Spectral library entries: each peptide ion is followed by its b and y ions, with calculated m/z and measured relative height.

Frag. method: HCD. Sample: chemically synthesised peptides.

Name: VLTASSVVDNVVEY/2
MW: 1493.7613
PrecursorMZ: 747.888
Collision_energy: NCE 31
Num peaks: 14
182.081 999 y1
213.160 354 b2
311.124 270 y2
314.207 125 b3
385.245 42 b4
410.192 146 y3
472.277 83 b5
559.309 83 b6
658.377 146 b7
757.445 104 b8
872.472 125 b9
986.515 270 b10
1085.584 333 b11
1184.652 21 b12

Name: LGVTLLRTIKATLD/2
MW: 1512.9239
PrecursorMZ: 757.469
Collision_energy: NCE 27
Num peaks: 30
134.045 30 y1
171.113 120 b2
247.129 320 y2
270.181 210 b3
348.177 140 y3
371.229 180 b4
419.214 240 y4
484.313 200 b5
547.309 330 y5
548.366 100 b10(2+)
572.358 40 y10(2+)
583.885 859 b11(2+)
597.397 70 b6
622.882 230 y11(2+)
634.408 979 b12(2+)
660.393 30 y6
672.417 100 y12(2+)
690.951 999 b13(2+)
700.927 160 y13(2+)
753.498 160 b7
761.440 70 y7
854.546 160 b8
917.541 120 y8
967.630 819 b9
1030.625 140 y9
1095.725 519 b10
1143.710 50 y10
1166.762 260 b11
1244.757 130 y11
1267.810 80 b12

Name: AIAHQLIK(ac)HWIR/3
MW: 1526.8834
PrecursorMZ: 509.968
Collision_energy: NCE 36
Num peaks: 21
175.119 450 y1
185.128 400 b2
288.203 280 y2
306.174 270 y4(2+)
391.227 190 y5(2+)
393.224 80 b4
447.769 70 y6(2+)
474.282 839 y3
504.311 110 y7(2+)
521.283 280 b5
568.340 140 y8(2+)
611.341 999 y4
634.367 350 b6
636.870 380 y9(2+)
672.388 290 y10(2+)
728.930 20 y11(2+)
747.451 170 b7
781.447 689 y5
894.531 500 y6
1007.615 549 y7
1135.673 569 y8

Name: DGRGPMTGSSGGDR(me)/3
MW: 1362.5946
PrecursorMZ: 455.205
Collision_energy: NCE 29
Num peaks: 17
189.135 230 y1
253.122 140 y5(2+)
307.639 40 b6(2+)
329.157 60 b3
358.163 160 b7(2+)
361.183 240 y3
386.178 80 b4
386.674 70 b8(2+)
418.204 999 y4
505.237 739 y5
592.269 370 y6
614.271 569 b6
649.290 519 y7
715.319 210 b7
750.338 220 y8
772.341 200 b8
859.373 70 b9

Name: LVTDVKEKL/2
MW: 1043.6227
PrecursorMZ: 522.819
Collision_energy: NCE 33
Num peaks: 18
132.102 40 y1
213.160 390 b2
260.197 80 y2
308.705 30 y5(2+)
314.207 30 b3
366.219 20 y6(2+)
389.239 60 y3
416.742 210 y7(2+)
429.234 40 b4
457.271 50 b8(2+)
466.277 110 y8(2+)
517.334 160 y4
616.403 230 y5
731.430 150 y6
785.440 20 b7
832.477 999 y7
913.535 30 b8
931.546 160 y8

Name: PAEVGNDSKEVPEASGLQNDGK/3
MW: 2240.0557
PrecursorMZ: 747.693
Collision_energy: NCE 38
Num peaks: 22
147.113 140 y1
169.097 609 b2
204.134 270 y2
298.140 999 b3
319.161 150 y3
397.208 160 b4
433.204 260 y4
514.238 70 b10(2+)
558.270 50 y11(2+)
561.263 150 y5
674.347 60 y6
683.299 180 b7
731.368 250 y7
770.332 50 b8
818.400 250 y8
889.437 300 y9
898.427 60 b9
1018.480 130 y10
1027.469 130 b10
1115.533 669 y11
1126.537 60 b11
1214.601 80 y12

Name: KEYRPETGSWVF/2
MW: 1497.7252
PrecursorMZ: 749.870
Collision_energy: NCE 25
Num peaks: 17
166.086 50 y1
265.155 110 y2
524.757 50 b9(2+)
577.309 50 b4
595.287 30 y5
617.796 549 b10(2+)
667.330 999 b11(2+)
803.405 30 b6
904.452 20 b7
922.430 30 y8
961.474 20 b8
1048.506 90 b9
1078.532 10 y9
1234.585 240 b10
1241.595 40 y10
1333.654 40 b11
1370.638 50 y11

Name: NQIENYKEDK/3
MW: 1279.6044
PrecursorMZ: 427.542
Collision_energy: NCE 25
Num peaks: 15
147.113 70 y1
243.109 210 b2
260.142 20 y4(2+)
262.140 140 y2
341.674 50 y5(2+)
356.193 30 b3
391.182 80 y3
398.695 140 y6(2+)
463.217 999 y7(2+)
519.277 50 y4
519.759 939 y8(2+)
583.788 60 y9(2+)
682.341 50 y5
796.384 130 y6
925.426 80 y7

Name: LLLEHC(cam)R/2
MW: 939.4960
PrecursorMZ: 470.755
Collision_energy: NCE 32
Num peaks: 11
175.119 70 y1
227.175 330 b2
301.129 40 y4(2+)
335.150 90 y2
340.259 20 b3
357.671 250 y5(2+)
414.213 180 y6(2+)
472.209 380 y3
601.251 509 y4
714.335 999 y5
827.419 160 y6

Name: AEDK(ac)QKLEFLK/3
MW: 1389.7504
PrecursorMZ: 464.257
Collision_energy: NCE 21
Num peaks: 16
147.113 40 y1
201.087 210 b2
260.197 10 y2
316.114 10 b3
371.690 10 b6(2+)
389.247 20 y6(2+)
407.265 20 y3
428.232 10 b7(2+)
453.276 10 y7(2+)
536.308 40 y4
538.329 90 y8(2+)
566.288 10 b9(2+)
595.843 999 y9(2+)
614.278 10 b5
649.392 40 y5
660.364 330 y10(2+)

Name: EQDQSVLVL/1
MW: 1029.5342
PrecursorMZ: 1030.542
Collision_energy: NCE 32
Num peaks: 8
231.170 103 y2
258.108 999 b2
373.135 792 b3
501.194 517 b4
588.226 689 b5
687.294 620 b6
800.378 276 b7
899.447 103 b8

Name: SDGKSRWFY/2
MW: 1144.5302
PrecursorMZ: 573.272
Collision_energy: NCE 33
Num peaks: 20
182.081 280 y1
203.066 200 b2
260.088 40 b3
316.162 40 b6(2+)
329.150 140 y2
388.183 20 b4
409.201 60 b7(2+)
443.732 100 y6(2+)
472.243 490 y7(2+)
475.215 10 b5
482.735 110 b8(2+)
529.756 190 y8(2+)
631.316 130 b6
671.330 110 y4
758.362 999 y5
817.395 90 b7
886.457 120 y6
943.478 390 y7
964.464 60 b8
1058.505 40 y8

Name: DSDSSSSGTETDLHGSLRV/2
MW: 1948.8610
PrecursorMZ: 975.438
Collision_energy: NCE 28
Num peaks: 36
203.066 130 b2
274.187 150 y2
318.093 160 b3
387.271 100 y3
405.125 180 b4
474.303 190 y4
492.157 60 b5
499.275 20 y9(2+)
531.325 999 y5
579.189 70 b6
614.320 40 y11(2+)
642.831 140 y12(2+)
666.221 70 b7
668.384 669 y6
686.347 250 y13(2+)
723.243 30 b8
729.863 290 y14(2+)
773.379 220 y15(2+)
781.468 490 y7
816.895 559 y16(2+)
824.290 50 b9
874.408 250 y17(2+)
896.495 220 y8
916.898 240 b18(2+)
917.924 420 y18(2+)
953.333 40 b10
997.543 380 y9
1126.585 280 y10
1169.408 50 b12
1227.633 180 y11
1282.492 40 b13
1284.654 320 y12
1371.686 210 y13
1419.551 90 b14
1458.718 90 y14
1545.750 40 y15

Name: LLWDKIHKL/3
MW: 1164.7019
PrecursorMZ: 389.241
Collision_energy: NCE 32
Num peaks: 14
132.102 110 y1
227.175 160 b2
260.197 739 y2
319.721 60 y5(2+)
377.235 110 y6(2+)
397.256 999 y3
470.274 569 y7(2+)
510.340 250 y4
517.811 30 b8(2+)
526.816 160 y8(2+)
638.435 320 y5
656.377 70 b5
753.462 859 y6
939.541 230 y7